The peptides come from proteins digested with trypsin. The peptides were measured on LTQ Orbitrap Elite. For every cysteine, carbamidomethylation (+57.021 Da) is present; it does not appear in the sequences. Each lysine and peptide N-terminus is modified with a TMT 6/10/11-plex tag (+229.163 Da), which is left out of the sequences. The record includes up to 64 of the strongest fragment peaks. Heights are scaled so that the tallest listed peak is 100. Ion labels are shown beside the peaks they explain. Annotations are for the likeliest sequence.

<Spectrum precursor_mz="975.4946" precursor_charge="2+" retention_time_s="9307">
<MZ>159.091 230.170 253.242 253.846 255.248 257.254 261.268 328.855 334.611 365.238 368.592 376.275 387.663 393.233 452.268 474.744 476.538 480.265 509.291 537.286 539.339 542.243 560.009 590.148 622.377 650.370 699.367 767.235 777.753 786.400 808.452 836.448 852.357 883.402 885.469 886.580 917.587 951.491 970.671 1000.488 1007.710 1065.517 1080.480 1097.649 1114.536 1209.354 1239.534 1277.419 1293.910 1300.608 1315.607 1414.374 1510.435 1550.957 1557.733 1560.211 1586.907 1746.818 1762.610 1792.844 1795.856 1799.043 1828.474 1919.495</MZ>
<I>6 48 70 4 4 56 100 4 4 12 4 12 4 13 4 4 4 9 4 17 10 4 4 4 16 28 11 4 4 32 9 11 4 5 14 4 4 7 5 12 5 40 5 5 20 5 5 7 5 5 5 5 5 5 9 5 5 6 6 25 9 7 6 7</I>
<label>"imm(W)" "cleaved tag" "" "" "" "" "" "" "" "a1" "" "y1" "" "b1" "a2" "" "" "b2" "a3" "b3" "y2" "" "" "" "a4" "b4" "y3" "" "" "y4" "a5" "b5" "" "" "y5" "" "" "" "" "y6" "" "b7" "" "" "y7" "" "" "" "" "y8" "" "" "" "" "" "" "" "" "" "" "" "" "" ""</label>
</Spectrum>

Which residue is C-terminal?
Lysine, symbol K.

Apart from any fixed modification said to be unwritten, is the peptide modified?
The answer is no.

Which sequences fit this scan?
YSGLWNDVSCYK
How sure: 99%

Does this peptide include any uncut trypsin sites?
Zero missed sites.

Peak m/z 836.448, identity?
It is b5 at m/z 836.448: the first 5 residues (YSGLW), charge 1+.